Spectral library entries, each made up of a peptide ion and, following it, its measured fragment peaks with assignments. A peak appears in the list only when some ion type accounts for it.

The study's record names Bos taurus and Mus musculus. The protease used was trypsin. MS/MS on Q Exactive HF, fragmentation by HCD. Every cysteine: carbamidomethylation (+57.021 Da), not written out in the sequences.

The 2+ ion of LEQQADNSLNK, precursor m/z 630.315
101.071 62 imm Q
102.055 13 imm E
129.103 47 y1-H2O
130.087 14 y1-NH3
147.113 27 y1
215.139 100 a2
240.098 60 internal-EQ-H2O
243.133 54 b2
244.130 20 y2-NH3
257.125 16 internal-QQ
258.108 11 internal-EQ
261.155 65 y2
371.191 23 b3
374.240 17 y3
461.269 24 y4
500.246 47 y9-H2O 2+
575.315 40 y5
690.334 43 y6
761.377 72 y7
871.417 11 y8-H2O
872.414 31 y8-NH3
889.434 27 y8
1000.463 32 y9-NH3
1017.483 14 y9
Confidence in the match: very strong

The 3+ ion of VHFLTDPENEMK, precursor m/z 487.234
110.072 27 imm H
120.081 31 imm F
129.103 49 y1-H2O
130.086 23 y1-NH3
147.112 41 y1
237.135 89 b2
278.152 35 y2
384.203 100 b3
470.185 17 internal-PENE
521.236 31 y4
580.323 18 b5-H2O
650.278 26 y5
747.335 49 y6
Confidence in the match: very strong

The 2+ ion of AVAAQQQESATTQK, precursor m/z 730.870
101.071 17 imm Q
115.087 11 internal-AA-CO
143.082 19 internal-AA
143.118 76 a2
147.113 19 y1
171.113 93 b2
200.103 24 internal-AQ
242.150 100 b3
257.124 18 internal-QQ
257.161 8 y2-H2O
258.145 18 y2-NH3
271.140 22 internal-AAQ
275.172 14 y2
285.192 11 a4
313.187 27 b4
328.161 8 internal-AQQ
376.219 35 y3
477.267 36 y4
548.307 24 y5
565.775 19 y10-H2O 2+
635.336 50 y6
746.363 9 y7-H2O
764.380 45 y7
874.418 14 y8-H2O
875.411 33 y8-NH3
892.438 43 y8
1002.487 14 y9-H2O
1003.470 34 y9-NH3
1020.496 41 y9
1131.523 29 y10-NH3
1148.551 23 y10
1219.583 22 y11
1290.622 17 y12
Confidence in the match: very strong

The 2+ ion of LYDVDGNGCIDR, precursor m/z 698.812
136.076 95 imm Y
175.119 51 y1
187.108 28 internal-DV-CO
215.104 9 internal-DV
229.118 11 internal-ID
249.160 100 a2
251.103 8 internal-YD-CO
277.155 27 b2
279.098 16 internal-YD
290.148 9 y2
392.181 47 b3
563.262 9 y4
620.289 14 y5
791.347 75 y7
906.374 66 y8
1005.445 29 y9
1120.467 69 y10
1283.528 8 y11
Confidence in the match: very strong

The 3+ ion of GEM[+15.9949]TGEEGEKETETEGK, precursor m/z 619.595
129.103 61 y1-H2O
147.113 21 y1
159.077 100 a2
186.123 24 y2-H2O
187.071 90 b2
204.134 99 y2
221.095 14 internal-M[+15.9949]T-CO
249.089 21 internal-M[+15.9949]T
270.108 27 b3-CH4SO
288.119 21 internal-TGE
315.167 21 y3-H2O
334.108 17 b3
434.223 20 y4
545.247 16 y5-H2O
609.773 22 y11-H2O 2+
664.319 33 y6
711.814 43 y13 2+
712.317 53 y13 2+ M+1
753.338 27 y14-H2O 2+
762.339 51 y14 2+
793.352 35 y7
921.444 18 y8
1107.527 22 y10
Confidence in the match: very strong

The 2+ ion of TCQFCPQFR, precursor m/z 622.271
101.071 38 imm Q
120.081 9 imm F
133.043 21 imm C(cam)
175.119 27 y1
226.118 16 internal-PQ
234.090 19 a2
262.085 56 b2
276.133 6 internal-QF
289.096 14 internal-CQ
322.185 14 y2
390.143 18 b3
436.163 8 internal-CQF
530.267 20 y4-NH3
547.298 92 y4
690.303 6 y5-NH3
707.327 71 y5
854.394 100 y6
965.426 26 y7-NH3
982.453 73 y7
Confidence in the match: very strong